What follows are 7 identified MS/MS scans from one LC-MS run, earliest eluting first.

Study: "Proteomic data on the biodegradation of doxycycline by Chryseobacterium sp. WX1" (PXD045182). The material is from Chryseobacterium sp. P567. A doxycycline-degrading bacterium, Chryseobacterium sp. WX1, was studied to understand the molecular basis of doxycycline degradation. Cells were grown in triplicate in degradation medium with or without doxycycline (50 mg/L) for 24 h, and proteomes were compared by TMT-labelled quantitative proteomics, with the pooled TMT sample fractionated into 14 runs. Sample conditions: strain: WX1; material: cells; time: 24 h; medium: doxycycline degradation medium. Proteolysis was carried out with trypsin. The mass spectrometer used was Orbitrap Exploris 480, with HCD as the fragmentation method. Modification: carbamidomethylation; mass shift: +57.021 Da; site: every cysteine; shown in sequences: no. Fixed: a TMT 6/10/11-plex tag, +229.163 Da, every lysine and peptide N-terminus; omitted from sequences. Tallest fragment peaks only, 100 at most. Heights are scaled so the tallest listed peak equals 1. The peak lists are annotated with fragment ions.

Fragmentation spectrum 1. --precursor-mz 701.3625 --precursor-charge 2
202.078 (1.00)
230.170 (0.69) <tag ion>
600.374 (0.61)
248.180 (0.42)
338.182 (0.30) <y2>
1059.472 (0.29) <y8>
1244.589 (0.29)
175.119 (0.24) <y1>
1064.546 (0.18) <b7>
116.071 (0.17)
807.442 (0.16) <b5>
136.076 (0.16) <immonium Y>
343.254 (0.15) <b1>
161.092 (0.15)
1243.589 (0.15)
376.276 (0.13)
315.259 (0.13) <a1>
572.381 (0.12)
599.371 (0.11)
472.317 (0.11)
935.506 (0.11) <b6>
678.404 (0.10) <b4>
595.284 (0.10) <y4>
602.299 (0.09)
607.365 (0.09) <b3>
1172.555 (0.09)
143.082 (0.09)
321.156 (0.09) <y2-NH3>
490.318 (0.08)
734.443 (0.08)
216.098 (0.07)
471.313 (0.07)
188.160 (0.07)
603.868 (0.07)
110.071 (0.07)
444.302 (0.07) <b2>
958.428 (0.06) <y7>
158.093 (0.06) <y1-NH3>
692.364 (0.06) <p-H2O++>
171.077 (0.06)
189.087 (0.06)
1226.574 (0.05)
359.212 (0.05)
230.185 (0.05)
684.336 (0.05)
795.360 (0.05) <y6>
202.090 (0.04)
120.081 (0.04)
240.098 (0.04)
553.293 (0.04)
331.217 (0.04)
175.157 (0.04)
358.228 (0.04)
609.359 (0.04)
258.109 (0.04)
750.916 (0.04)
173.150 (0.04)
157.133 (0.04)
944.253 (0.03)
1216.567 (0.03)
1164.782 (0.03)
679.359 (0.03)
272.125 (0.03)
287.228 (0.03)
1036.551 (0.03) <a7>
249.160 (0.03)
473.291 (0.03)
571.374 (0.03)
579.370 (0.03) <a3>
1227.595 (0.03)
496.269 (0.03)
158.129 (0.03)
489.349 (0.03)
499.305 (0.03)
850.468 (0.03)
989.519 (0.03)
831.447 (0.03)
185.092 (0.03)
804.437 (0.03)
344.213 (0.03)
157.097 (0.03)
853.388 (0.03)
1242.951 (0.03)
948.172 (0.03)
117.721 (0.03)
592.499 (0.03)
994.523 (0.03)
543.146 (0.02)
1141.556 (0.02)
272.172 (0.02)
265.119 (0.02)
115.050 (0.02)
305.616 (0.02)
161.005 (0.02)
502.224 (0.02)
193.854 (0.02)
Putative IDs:
- ITYAEQEYR (98%)
Mods: only the fixed ones; Explained intensity: 35%; Backbone bonds with an ion: 8 of 8; Precursor neutral mass: 1400.710 Da

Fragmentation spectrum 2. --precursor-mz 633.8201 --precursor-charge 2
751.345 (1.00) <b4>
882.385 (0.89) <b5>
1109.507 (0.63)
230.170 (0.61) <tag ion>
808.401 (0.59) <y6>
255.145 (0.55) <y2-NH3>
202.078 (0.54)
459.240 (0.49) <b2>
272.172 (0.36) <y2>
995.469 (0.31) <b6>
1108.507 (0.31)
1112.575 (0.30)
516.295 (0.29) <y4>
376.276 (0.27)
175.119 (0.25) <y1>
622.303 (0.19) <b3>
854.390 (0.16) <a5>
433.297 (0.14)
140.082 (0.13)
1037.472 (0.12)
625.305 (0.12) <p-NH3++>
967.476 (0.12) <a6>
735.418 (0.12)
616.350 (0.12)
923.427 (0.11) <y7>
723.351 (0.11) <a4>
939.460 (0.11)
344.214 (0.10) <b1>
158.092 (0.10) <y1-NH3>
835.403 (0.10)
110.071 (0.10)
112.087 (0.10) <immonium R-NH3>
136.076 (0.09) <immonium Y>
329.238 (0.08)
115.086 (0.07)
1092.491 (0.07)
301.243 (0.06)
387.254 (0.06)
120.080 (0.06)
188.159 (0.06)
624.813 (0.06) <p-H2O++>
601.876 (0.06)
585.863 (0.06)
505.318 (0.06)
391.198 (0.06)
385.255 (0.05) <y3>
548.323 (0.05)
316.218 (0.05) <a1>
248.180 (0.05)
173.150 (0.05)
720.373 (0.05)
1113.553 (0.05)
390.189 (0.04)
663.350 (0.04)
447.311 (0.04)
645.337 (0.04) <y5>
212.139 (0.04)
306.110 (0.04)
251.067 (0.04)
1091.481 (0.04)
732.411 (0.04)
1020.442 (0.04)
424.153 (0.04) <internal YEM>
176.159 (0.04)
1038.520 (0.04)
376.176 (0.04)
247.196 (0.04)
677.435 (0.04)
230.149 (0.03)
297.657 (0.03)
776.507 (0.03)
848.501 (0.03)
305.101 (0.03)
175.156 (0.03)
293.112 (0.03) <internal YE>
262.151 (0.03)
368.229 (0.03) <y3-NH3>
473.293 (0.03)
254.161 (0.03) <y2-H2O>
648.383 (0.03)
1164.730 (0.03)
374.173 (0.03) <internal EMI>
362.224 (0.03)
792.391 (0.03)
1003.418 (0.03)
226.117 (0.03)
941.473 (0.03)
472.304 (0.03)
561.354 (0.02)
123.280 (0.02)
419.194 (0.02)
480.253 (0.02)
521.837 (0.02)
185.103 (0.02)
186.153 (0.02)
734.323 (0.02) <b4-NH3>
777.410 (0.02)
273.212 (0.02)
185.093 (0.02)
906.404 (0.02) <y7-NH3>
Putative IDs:
- NDYEMIPR (98%)
Mods: only the fixed ones; Explained intensity: 57%; Backbone bonds with an ion: 7 of 7; From protein: TonB-dependent receptor (EU348_11260, A0A411DN59); Protein positions: 240-247; Precursor neutral mass: 1265.626 Da

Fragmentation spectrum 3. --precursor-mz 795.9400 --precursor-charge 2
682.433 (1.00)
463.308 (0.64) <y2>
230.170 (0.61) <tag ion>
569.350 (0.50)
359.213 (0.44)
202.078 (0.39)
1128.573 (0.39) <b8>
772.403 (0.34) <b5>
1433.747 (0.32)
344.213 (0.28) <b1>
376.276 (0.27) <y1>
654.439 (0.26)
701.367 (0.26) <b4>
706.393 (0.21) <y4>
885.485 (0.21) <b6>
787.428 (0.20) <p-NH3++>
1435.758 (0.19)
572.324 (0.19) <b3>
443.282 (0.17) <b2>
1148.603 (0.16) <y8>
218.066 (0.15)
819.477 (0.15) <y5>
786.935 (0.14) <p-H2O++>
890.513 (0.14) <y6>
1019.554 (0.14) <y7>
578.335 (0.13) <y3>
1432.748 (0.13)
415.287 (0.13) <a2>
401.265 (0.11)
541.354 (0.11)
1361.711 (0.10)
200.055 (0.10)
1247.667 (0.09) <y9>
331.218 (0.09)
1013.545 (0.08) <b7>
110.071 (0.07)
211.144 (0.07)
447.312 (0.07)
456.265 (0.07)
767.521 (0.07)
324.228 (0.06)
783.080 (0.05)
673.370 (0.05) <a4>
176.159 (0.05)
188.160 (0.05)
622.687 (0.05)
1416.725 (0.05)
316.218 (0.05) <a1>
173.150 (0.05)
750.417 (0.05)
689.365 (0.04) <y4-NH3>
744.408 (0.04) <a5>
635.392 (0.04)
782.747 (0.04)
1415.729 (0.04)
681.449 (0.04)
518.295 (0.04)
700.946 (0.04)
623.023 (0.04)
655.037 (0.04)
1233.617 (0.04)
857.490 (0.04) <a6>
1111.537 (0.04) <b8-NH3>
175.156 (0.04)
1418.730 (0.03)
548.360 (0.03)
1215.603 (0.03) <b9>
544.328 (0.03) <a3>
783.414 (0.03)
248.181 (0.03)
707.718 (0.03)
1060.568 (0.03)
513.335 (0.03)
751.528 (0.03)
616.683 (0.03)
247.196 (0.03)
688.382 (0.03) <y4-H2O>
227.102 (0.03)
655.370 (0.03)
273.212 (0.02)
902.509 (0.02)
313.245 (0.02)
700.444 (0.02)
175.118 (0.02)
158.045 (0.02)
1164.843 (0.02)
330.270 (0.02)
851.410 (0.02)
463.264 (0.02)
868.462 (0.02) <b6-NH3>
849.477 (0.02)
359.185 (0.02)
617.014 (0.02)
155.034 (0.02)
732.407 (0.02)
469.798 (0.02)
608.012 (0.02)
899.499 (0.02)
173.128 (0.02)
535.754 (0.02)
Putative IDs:
- NVEEAIQDSK (99%)
Mods: only the fixed ones; Explained intensity: 48%; Backbone bonds with an ion: 9 of 9; From protein: Chaperone protein HtpG (htpG, A0AAD1DWK9); Protein positions: 515-524; Precursor neutral mass: 1589.865 Da

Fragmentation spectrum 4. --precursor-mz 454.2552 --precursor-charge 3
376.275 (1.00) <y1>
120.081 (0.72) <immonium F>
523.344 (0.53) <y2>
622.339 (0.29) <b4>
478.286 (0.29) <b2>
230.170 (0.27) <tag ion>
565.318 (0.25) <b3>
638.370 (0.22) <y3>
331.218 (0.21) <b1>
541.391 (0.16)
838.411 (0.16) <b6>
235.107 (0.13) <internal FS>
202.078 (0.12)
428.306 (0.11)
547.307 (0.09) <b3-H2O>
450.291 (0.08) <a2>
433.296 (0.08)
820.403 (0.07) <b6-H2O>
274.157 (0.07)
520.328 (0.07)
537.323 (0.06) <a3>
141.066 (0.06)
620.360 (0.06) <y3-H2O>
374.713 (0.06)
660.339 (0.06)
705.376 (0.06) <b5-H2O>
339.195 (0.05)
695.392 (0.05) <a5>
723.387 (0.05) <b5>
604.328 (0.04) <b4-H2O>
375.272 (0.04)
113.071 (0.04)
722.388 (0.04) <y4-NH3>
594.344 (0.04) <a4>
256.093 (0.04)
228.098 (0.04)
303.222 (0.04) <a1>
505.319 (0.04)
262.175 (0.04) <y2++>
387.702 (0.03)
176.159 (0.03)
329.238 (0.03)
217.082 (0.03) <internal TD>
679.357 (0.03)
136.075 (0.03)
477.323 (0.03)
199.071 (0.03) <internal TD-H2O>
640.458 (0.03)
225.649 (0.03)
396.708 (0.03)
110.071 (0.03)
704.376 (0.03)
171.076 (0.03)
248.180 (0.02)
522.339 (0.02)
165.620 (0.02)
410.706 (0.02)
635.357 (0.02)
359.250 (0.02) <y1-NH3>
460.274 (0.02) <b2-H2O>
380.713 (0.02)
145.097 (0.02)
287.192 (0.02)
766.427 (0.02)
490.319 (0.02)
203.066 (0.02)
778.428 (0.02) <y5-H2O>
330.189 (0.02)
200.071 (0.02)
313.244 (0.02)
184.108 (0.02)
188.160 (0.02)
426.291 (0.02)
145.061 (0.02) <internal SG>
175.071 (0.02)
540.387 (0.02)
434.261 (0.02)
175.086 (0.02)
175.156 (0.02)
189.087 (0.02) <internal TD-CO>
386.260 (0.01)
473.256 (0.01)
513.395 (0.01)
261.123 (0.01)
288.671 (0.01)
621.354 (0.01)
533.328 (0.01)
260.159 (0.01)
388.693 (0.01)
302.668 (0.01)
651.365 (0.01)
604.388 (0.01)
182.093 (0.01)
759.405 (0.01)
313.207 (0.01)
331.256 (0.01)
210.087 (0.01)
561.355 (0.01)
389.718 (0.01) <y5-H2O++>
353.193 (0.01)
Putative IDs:
- TFSGTDFK (95%)
Mods: only the fixed ones; Explained intensity: 70%; Backbone bonds with an ion: 7 of 7; Precursor neutral mass: 1359.744 Da

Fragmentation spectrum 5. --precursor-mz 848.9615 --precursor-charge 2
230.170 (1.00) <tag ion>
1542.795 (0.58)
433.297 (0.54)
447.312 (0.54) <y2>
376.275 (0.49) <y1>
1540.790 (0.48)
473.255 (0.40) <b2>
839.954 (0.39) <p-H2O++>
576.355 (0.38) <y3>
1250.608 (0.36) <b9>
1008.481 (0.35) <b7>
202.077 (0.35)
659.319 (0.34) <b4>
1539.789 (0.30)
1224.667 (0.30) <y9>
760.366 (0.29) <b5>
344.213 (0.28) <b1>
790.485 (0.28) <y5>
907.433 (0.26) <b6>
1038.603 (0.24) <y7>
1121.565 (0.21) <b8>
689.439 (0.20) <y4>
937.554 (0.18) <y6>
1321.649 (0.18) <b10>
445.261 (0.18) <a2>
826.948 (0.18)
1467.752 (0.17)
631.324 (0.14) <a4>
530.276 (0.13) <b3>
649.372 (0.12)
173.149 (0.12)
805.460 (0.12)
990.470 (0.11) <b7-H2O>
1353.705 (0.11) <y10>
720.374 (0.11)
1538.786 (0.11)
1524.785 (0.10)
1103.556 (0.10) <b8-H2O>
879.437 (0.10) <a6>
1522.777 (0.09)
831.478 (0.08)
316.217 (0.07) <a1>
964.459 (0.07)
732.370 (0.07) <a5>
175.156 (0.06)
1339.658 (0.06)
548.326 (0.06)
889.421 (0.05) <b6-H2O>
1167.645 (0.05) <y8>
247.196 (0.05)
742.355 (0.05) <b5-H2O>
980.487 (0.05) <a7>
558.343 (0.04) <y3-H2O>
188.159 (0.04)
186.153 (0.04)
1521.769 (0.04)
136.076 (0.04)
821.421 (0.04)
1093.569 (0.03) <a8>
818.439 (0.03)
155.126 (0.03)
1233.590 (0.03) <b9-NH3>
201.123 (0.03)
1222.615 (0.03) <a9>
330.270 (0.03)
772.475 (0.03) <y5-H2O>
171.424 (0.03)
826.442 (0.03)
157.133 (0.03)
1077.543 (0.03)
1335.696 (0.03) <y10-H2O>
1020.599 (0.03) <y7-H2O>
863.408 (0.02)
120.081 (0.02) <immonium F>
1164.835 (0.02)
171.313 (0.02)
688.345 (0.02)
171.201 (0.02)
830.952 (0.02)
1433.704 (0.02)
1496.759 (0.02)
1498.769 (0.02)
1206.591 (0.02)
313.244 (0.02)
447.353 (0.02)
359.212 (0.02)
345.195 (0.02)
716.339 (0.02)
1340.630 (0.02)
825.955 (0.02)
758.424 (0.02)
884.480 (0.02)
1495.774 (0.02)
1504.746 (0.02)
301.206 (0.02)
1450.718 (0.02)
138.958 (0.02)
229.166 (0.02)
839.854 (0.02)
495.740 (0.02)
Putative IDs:
- NEGETFTLEAK (99%)
Mods: only the fixed ones; Explained intensity: 63%; Backbone bonds with an ion: 10 of 10; From protein: Pirin family protein (EU348_15335, A0A411DQ38); Protein positions: 233-243; Precursor neutral mass: 1695.908 Da

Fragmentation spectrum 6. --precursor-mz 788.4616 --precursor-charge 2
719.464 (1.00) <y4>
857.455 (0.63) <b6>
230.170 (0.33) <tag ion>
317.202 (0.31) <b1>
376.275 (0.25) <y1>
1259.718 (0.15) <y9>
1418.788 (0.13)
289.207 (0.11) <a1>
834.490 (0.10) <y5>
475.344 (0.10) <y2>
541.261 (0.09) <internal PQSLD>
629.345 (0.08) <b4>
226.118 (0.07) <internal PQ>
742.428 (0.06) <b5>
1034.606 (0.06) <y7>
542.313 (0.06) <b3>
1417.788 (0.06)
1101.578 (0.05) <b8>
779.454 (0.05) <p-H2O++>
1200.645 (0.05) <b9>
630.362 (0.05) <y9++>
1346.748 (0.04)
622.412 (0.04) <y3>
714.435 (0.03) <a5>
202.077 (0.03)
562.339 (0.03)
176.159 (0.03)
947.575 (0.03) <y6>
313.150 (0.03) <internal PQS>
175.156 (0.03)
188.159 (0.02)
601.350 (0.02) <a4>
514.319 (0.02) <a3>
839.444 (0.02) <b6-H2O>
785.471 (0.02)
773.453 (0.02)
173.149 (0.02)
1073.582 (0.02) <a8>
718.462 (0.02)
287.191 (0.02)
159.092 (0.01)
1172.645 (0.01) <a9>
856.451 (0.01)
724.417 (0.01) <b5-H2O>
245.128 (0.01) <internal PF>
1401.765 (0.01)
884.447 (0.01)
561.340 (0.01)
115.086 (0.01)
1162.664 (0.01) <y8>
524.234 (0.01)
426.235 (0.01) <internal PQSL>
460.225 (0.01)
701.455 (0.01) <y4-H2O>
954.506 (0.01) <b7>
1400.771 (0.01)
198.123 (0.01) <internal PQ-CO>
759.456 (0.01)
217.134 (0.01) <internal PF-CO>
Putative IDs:
- SPQSLDPFVK (99%)
Mods: only the fixed ones; Explained intensity: 87%; Backbone bonds with an ion: 9 of 9; Precursor neutral mass: 1574.909 Da

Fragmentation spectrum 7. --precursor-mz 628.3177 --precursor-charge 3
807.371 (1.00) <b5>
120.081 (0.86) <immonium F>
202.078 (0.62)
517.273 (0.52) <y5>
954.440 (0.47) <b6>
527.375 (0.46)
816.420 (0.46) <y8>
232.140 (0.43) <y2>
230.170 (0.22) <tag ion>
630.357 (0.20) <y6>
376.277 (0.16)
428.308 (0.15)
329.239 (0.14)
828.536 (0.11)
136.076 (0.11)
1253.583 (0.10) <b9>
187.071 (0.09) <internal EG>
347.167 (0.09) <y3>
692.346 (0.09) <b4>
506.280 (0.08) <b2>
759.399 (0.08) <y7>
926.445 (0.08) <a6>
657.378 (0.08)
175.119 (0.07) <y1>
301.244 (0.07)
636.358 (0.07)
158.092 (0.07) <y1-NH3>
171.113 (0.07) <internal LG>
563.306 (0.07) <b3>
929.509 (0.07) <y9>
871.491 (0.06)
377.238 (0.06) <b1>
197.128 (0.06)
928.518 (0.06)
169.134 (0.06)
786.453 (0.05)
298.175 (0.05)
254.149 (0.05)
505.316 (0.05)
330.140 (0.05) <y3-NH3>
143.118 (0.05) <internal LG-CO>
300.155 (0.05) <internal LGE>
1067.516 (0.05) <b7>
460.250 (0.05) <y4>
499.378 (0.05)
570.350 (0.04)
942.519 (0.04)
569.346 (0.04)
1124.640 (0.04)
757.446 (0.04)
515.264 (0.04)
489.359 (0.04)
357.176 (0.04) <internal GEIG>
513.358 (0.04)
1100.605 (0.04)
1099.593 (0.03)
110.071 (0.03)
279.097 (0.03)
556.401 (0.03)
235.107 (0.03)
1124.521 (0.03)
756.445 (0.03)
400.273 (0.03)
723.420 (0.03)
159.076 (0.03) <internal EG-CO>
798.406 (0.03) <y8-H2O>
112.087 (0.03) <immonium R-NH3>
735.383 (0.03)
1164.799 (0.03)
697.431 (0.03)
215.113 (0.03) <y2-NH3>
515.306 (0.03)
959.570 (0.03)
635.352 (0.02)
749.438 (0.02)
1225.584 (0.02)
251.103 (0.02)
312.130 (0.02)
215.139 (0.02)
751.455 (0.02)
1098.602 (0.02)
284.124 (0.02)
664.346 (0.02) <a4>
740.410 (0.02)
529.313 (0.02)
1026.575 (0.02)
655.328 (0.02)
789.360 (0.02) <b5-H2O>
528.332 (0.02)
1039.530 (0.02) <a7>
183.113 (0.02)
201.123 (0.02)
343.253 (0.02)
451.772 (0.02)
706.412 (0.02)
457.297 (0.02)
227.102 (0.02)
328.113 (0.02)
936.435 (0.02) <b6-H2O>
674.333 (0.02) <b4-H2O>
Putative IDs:
- FEGEDFLGEIGIDGR (99%)
Mods: only the fixed ones; Explained intensity: 60%; Backbone bonds with an ion: 14 of 14; Precursor neutral mass: 1881.931 Da